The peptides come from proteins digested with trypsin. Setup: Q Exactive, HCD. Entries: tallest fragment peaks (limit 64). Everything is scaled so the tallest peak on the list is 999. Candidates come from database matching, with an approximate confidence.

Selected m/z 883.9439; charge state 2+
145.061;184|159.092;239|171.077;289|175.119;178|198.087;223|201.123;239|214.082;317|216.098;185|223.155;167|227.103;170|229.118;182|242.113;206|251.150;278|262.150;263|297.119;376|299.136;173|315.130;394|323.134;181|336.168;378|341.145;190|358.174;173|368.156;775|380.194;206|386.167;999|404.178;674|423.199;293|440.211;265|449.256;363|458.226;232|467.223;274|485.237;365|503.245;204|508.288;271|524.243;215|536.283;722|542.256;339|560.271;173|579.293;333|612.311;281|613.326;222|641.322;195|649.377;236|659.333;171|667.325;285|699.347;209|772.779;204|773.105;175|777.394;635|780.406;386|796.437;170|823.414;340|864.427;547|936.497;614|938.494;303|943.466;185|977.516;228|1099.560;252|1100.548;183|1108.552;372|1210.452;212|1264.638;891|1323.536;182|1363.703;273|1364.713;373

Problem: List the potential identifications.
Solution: SGSTAVGVMISPTHIYF
Confidence: 99%

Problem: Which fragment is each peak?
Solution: 579.293 -> y4 | 777.394 -> y6 | 864.427 -> y7 | 977.516 -> y8 | 1108.552 -> y9 | 1264.638 -> y11 | 1363.703 -> y12 | 145.061 -> b2 | 404.178 -> b5 | 503.245 -> b6 | 560.271 -> b7 | 659.333 -> b8 | 214.082 -> b3-H2O | 315.130 -> b4-H2O | 386.167 -> b5-H2O | 485.237 -> b6-H2O | 542.256 -> b7-H2O | 641.322 -> b8-H2O | 336.168 -> int PTH | 423.199 -> int SPTH | 612.311 -> int PTHIY | 1364.713 -> y12 iso1

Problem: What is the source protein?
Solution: Protein phosphatase 1B (Ppm1b, P35815), residues 130 to 146.